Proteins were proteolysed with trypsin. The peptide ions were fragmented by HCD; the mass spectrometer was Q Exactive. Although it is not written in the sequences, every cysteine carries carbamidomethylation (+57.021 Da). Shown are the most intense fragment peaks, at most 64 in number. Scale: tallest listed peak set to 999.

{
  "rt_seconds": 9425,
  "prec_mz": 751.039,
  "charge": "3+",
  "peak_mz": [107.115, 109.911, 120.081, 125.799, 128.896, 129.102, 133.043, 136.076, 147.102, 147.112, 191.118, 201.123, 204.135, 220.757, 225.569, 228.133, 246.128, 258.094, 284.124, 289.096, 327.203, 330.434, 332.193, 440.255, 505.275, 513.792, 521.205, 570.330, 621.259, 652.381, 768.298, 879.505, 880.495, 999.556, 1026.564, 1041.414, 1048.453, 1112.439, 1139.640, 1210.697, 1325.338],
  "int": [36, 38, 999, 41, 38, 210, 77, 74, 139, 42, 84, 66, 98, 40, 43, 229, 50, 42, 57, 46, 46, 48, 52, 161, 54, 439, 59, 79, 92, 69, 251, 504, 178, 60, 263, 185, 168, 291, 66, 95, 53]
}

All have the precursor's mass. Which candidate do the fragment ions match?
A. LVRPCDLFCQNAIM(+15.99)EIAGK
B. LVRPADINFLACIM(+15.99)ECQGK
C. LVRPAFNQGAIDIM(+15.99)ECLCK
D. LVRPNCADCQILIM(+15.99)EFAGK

Option B, LVRPADINFLACIM(+15.99)ECQGK. Matched fragment ions of the b and y series: 2 for A, 16 for B, 1 for C and 2 for D.

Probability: 0.99
Explained peaks: 120.081 Imm-F, 879.505 b8, 513.792 b9^2+, 1112.439 y9, 1026.564 b9, 768.298 y6, 228.133 int. IN, 129.102 y1-H2O, 1041.414 y8, 1048.453 y9-CH4SO, 440.255 b8^2+, 204.135 y2, 1210.697 b11, 621.259 y5, 570.330 b10^2+, 133.043 Imm-C(cam), 652.381 b6, 1139.640 b10, 521.205 y8^2+, 284.124 int. PAD, 505.275 b9-NH3^2+, 332.193 y3, 289.096 int. CQ, 147.112 y1